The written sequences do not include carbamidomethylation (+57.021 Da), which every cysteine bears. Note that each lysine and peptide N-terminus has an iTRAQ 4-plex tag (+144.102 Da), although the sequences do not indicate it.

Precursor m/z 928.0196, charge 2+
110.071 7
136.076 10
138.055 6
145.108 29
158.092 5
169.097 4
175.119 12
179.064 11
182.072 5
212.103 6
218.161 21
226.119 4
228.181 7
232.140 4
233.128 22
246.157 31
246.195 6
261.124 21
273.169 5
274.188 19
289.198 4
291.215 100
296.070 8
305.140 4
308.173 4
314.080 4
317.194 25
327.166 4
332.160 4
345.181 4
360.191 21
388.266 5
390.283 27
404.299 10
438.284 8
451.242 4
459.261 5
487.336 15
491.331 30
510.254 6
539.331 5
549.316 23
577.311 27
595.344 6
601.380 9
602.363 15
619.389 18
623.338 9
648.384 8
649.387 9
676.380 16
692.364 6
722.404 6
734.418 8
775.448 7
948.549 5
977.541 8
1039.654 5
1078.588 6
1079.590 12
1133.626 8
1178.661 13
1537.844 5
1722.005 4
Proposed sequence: HGGGGIVANLSEQSLK - 99%
Molecular formula: C74[13C]6H135N23[15N]2O25
Monoisotopic mass: 1854.0203 Da
Error: +2.3 ppm
Intensity explained: 36%
Bonds covered: 8 of 15
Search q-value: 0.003
Organism: Mus musculus
Observed mass: 1854.025 Da
Stretches of unproven order: H1-G5, A8-N9, L10-E12
Ion assignments: y1 at 291.215 | y3 at 491.331 | tag ion at 145.108 | y1-NH3 at 274.188 | y4 at 619.389 | y4-NH3 at 602.363 | y2 at 404.299 | y4-H2O at 601.380 | b6 at 623.338 | y9 at 1133.626 | H immonium at 110.071 | b7 at 722.404 | a6 at 595.344 | b5 at 510.254 | y7 at 948.549

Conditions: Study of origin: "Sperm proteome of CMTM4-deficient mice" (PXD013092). Species: Mus musculus. Sample details: material: sperm; itraq mix: Cmtm4 knockout and wild type. The enzyme used for digestion was trypsin. MS instrument: Q Exactive.